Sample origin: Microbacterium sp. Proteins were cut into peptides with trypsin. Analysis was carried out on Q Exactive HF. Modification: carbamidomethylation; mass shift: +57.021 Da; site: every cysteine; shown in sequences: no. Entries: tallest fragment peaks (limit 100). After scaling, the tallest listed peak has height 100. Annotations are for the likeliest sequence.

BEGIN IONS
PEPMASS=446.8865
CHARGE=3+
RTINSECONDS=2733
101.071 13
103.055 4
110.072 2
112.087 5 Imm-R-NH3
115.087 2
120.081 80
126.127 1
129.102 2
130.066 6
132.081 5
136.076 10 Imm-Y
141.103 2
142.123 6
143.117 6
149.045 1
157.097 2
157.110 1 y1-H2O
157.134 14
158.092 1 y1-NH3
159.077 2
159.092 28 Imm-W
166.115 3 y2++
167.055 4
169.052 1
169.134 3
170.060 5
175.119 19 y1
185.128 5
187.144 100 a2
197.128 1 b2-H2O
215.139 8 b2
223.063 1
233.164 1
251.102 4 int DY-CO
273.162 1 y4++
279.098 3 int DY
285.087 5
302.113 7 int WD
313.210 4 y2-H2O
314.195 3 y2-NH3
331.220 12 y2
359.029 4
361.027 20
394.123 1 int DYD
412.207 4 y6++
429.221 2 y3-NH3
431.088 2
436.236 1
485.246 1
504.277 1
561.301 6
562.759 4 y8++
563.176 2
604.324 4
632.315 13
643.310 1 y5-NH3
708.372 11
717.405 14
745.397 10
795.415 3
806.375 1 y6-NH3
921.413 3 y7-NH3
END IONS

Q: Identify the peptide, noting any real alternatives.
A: TLWDYDVDRR
Chance of being right: 0.99

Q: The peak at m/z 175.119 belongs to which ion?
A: The m/z 175.119 peak is y1, meaning the last residue (R), charge 1+.